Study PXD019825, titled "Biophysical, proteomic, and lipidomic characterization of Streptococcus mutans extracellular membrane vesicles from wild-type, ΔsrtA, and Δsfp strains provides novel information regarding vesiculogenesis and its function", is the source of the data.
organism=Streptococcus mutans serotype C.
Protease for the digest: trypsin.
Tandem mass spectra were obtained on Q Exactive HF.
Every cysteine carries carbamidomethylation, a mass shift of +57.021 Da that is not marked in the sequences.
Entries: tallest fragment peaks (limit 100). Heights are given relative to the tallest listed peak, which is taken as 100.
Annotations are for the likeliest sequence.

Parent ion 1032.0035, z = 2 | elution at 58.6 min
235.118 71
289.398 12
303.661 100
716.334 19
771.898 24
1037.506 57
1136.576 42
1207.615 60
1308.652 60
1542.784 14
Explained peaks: 1037.506 = y9, 1136.576 = y10, 1207.615 = y11, 1308.652 = y12, 1542.784 = y14, 771.898 = y14++, 235.118 = int. PH
Plausible peptides:
  YIEDPHTAVASAVYHAYR | 0.90
Mods: none | Monoisotopic mass: 2061.9908 Da | Mass error: +0.8 ppm | Intensity explained: 72% | Bond coverage: 5 of 17 | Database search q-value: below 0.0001 | Taxon: Streptococcus mutans